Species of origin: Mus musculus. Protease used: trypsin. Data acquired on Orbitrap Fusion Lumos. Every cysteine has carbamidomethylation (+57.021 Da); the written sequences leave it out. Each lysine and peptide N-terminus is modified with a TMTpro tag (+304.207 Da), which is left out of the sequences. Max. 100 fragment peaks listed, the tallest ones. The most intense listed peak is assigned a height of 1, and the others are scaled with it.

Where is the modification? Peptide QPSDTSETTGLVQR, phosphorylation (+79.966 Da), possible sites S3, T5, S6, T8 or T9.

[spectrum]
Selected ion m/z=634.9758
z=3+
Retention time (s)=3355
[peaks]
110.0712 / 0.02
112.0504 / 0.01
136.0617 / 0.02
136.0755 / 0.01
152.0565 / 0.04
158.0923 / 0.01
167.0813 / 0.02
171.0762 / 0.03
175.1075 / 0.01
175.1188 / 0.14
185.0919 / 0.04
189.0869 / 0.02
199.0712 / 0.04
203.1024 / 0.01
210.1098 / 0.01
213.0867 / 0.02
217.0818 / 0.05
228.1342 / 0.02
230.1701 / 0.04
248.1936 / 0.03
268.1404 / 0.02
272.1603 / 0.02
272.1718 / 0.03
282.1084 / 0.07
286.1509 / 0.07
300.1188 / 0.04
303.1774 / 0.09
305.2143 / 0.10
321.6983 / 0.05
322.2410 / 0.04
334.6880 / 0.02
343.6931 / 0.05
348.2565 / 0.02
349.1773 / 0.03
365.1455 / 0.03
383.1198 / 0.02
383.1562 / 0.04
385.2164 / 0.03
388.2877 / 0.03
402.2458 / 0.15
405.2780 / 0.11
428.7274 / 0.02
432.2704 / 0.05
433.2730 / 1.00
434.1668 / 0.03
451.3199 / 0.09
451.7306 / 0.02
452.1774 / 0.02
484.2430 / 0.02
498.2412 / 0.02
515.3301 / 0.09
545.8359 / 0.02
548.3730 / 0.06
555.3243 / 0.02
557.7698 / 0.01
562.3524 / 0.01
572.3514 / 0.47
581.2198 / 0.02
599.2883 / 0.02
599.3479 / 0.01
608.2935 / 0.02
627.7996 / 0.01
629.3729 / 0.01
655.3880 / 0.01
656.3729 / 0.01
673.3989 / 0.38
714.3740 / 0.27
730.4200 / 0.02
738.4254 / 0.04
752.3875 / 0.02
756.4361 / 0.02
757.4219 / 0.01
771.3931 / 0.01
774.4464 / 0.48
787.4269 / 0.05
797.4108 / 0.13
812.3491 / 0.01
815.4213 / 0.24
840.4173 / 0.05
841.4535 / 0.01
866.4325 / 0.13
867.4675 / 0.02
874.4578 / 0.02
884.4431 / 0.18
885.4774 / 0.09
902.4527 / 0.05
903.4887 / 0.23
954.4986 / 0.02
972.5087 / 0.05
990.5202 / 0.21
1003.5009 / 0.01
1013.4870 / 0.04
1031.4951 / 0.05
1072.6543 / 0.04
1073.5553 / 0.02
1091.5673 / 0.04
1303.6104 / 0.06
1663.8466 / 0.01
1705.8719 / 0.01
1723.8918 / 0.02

The assignment to S3 agrees with b4 at 812.3491 and y10 at 1091.5673, while the assignment to T5 does not. Ion evidence (b4 at 812.3491, y9 at 990.5202 and y10 at 1091.5673) fits S3, not S6. Judged by y7 at 774.4464, y8 at 903.4887 and y9 at 990.5202, the fit is to S3 and not to T8. It is on S3, making the peptide QPS[Phospho]DTSETTGLVQR.

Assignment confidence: very high, 99%
Annotation: 158.0923 [y1-NH3]; 171.0762 [TS-H2O internal]; 175.1075 [TT-CO internal]; 175.1188 [y1]; 185.0919 [TT-H2O internal]; 189.0869 [TS internal]; 199.0712 [DT-H2O internal]; 203.1024 [TT internal]; 217.0818 [DT internal]; 228.1342 [VQ internal]; 272.1603 [TGL internal]; 286.1509 [y2-NH3]; 303.1774 [y2]; 305.2143 [tag ion]; 385.2164 [y3-NH3]; 402.2458 [y3]; 405.2780 [a1]; 433.2730 [b1]; 515.3301 [y4]; 555.3243 [y5-NH3]; 572.3514 [y5]; 599.3479 [b3-H3PO4]; 655.3880 [y6-H2O]; 656.3729 [y6-NH3]; 673.3989 [y6]; 714.3740 [b4-H3PO4]; 756.4361 [y7-H2O]; 757.4219 [y7-NH3]; 774.4464 [y7]; 812.3491 [b4]; 815.4213 [b5-H3PO4]; 885.4774 [y8-H2O]; 902.4527 [b6-H3PO4]; 903.4887 [y8]; 972.5087 [y9-H2O]; 990.5202 [y9]; 1031.4951 [b7-H3PO4]; 1073.5553 [y10-H2O]; 1091.5673 [y10]